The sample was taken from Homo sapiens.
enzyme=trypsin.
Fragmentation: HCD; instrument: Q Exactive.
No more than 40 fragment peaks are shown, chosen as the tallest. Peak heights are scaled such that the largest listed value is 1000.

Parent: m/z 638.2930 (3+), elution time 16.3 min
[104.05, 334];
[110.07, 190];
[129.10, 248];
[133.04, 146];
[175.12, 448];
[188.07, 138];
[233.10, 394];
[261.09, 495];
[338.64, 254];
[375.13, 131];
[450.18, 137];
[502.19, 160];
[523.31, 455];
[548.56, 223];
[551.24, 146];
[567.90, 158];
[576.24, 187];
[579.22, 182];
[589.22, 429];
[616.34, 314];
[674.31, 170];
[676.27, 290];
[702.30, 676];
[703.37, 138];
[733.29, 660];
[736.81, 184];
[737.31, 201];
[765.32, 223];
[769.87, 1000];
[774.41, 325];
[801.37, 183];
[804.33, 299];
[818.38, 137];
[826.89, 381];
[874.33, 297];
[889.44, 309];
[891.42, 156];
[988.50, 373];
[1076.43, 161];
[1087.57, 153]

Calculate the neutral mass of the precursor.
1911.857 Da, found by subtracting 1.00728 from the m/z and multiplying the difference by 3.

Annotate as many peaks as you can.
imm M = 104.05 | imm H = 110.07 | y1-H2O = 129.10 | imm C(cam) = 133.04 | a2 = 233.10 | b2 = 261.09 | b3 = 375.13 | int. PGC(cam)HV = 551.24 | y5 = 616.34 | y6 = 703.37 | y14 2+ = 769.87 | y7 = 774.41 | y15-NH3 2+ = 818.38 | y15 2+ = 826.89 | y8 = 889.44 | y16 2+ = 891.42 | y9 = 988.50 | y10 = 1087.57

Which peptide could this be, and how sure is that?
MENPGC(cam)HVVDASPSREK
Match confidence: 99%
Probable second peptide in the scan: DRDDSLVC(cam)DC(cam)RHNTAGPEC(cam)DR (4+, m/z 637.76): y1 = 175.12 | y3 = 450.18 | b4 = 502.19 | y4 = 579.22 | b5 = 589.22 | y5 = 676.27 | b6 = 702.30 | y6 = 733.29 | b7 = 801.37 | y7 = 804.33 | b9 = 1076.43